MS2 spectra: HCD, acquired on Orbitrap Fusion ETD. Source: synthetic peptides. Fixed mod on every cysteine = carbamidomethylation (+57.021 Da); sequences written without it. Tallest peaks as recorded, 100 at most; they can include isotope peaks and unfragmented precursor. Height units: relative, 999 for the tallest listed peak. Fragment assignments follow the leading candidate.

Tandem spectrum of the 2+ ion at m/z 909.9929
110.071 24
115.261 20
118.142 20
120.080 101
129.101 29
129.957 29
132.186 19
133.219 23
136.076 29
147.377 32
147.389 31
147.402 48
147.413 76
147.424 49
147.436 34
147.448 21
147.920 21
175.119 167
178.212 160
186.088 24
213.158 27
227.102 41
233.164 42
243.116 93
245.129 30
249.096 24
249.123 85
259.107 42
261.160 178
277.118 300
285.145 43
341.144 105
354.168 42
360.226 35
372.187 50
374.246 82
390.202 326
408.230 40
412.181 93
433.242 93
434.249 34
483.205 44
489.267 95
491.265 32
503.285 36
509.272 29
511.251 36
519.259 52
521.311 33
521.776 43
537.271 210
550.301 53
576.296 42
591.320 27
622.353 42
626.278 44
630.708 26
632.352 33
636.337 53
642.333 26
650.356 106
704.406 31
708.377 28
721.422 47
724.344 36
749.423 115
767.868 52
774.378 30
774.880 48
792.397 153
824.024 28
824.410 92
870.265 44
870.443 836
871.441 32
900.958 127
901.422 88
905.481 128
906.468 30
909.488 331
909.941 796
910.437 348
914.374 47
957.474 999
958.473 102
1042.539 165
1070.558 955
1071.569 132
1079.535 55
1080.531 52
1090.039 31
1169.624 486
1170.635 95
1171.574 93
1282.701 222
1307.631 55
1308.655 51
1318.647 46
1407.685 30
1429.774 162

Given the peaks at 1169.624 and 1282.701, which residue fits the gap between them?
The separation is 113.077, consistent with leucine or isoleucine (L/I) at residue mass 113.084.

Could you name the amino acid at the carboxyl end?
Arginine (R)

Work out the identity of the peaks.
y1 175.12; y7 870.44; y8 957.47; y9 1070.56; y10 1169.62; y11 1282.70; y12 1429.77; b2 277.12; b3 390.20; b4 537.27; b5 650.36; b6 749.42; b2-H2O 259.11; b3-H2O 372.19; b4-H2O 519.26; a2 249.12; a4 509.27; a5 622.35; a6 721.42; LV internal 213.16; FI-CO internal 233.16; FI internal 261.16; FLV internal 360.23; IFL internal 374.25; FIF internal 408.23; FIFL internal 521.31; immonium F 120.08; y7 isotope 871.44; y8 isotope 958.47; y9 isotope 1071.57; y10 isotope 1170.64

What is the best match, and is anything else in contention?
#1 EFIFLVLSPNQEVQR: 0.99

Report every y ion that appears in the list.
y1, y7, y8, y9, y10, y11 and y12.